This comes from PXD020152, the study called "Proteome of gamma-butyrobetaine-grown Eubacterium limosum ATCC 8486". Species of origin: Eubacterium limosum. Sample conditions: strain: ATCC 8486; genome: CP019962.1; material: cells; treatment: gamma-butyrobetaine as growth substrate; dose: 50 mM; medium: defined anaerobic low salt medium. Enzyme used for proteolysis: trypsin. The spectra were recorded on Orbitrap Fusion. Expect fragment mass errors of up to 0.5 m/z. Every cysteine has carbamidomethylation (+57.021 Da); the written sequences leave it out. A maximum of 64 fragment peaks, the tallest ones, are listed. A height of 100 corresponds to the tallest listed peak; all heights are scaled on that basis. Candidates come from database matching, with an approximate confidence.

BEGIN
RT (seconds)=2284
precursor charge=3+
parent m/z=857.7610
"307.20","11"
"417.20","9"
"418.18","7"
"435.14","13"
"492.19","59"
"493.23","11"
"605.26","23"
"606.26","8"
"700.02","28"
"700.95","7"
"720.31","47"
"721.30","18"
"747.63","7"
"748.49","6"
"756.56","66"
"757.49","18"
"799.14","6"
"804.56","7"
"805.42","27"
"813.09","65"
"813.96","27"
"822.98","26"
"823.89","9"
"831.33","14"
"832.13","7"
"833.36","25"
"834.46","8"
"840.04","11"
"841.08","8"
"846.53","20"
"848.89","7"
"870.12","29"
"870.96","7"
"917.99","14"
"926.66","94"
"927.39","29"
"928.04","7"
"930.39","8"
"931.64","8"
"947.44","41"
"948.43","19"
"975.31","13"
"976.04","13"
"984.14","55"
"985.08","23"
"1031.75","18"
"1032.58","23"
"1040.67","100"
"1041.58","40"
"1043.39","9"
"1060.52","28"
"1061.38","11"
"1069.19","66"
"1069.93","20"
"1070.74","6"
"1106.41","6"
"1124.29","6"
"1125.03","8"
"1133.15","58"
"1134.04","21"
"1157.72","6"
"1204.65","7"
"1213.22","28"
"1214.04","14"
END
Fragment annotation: 1040.67 [b18^2+], 926.66 [b16^2+], 756.56 [b13^2+], 1069.19 [b19^2+], 813.09 [b14^2+], 492.19 [y4], 1133.15 [b20^2+], 984.14 [b17^2+], 720.31 [y6], 947.44 [y8], 870.12 [b15^2+], 1213.22 [b21^2+], 700.02 [b12^2+], 1060.52 [y9], 833.36 [y7], 605.26 [y5], 948.43 [y8 isotope], 721.30 [y6 isotope], 435.14 [y3], 493.23 [y4 isotope], 307.20 [y2], 1061.38 [y9 isotope], 840.04 [y14^2+], 417.20 [y3-H2O or y7^2+], 606.26 [y5 isotope], 834.46 [y7 isotope], 930.39 [y8-NH3], 1106.41 [b10]
Likeliest peptide: DVLMEHPANVYELLNLDIGQCK (confident)
Modifications: only the fixed ones
Bonds covered: 12 of 21
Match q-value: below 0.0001
Taxon: Eubacterium limosum
Residues the ladder does not order: D1-A8, N9-V10, Y11-E12